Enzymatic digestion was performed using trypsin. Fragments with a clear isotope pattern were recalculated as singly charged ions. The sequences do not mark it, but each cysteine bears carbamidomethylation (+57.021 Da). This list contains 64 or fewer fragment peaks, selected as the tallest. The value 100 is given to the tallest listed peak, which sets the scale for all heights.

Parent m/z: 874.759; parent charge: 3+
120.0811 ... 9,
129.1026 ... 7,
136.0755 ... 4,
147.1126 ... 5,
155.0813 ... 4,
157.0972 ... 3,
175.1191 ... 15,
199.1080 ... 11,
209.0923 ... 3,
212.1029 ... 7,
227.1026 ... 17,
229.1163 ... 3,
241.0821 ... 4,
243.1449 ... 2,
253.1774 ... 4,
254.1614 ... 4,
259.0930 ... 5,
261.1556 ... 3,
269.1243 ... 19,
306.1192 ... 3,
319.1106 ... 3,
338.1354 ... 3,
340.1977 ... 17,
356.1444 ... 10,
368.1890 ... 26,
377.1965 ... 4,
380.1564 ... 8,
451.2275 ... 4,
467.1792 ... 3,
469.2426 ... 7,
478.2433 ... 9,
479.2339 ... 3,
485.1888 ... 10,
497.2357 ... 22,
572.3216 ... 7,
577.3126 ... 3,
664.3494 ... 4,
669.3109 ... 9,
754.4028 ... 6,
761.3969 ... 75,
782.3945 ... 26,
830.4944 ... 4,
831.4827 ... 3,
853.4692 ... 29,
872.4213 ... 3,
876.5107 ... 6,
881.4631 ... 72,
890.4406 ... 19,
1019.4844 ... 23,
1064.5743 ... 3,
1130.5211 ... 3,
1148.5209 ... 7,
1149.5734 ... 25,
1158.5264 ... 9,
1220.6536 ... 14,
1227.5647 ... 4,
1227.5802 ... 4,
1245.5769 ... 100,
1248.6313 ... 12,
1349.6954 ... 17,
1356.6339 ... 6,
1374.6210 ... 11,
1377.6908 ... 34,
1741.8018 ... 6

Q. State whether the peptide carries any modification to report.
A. No, there is none to report.

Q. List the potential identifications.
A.
1) RPDNWIVPGGGVEPEEEPSVTAMR [99%]

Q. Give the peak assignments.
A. 129.1026 = int. GV-CO | 155.0813 = int. PG | 157.0972 = int. GV | 175.1191 = y1 | 199.1080 = int. EP-CO | 209.0923 = int. EP-H2O | 212.1029 = int. PGG | 227.1026 = int. EP | 229.1163 = int. VE | 241.0821 = int. EE-H2O | 254.1614 = b2 | 259.0930 = int. EE | 269.1243 = int. PGGG | 338.1354 = int. EPE-H2O | 356.1444 = int. EPE | 377.1965 = y3 | 478.2433 = y4 | 485.1888 = int. EPEE | 497.2357 = int. PGGGVE | 577.3126 = y5 | 664.3494 = y6 | 669.3109 = b5 | 754.4028 = a6 | 761.3969 = y7 | 782.3945 = b6 | 853.4692 = a7 | 872.4213 = y8-H2O | 881.4631 = b7 | 890.4406 = y8 | 1019.4844 = y9 | 1130.5211 = y10-H2O | 1148.5209 = y10 | 1149.5734 = b11 | 1227.5647 = y11-H2O | 1245.5769 = y11 | 1349.6954 = a13 | 1374.6210 = y12 | 1377.6908 = b13 | 1741.8018 = y17

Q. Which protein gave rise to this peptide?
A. diphosphoinositol-polyphosphate diphosphatase (LOC118272520, A0A2H1VXY9, Spodoptera frugiperda), residues 42 to 65.

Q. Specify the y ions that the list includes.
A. y1, y3, y4, y5, y6, y7, y8, y9, y10, y11, y12 and y17.

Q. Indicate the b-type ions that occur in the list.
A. b2, b5, b6, b7, b11 and b13.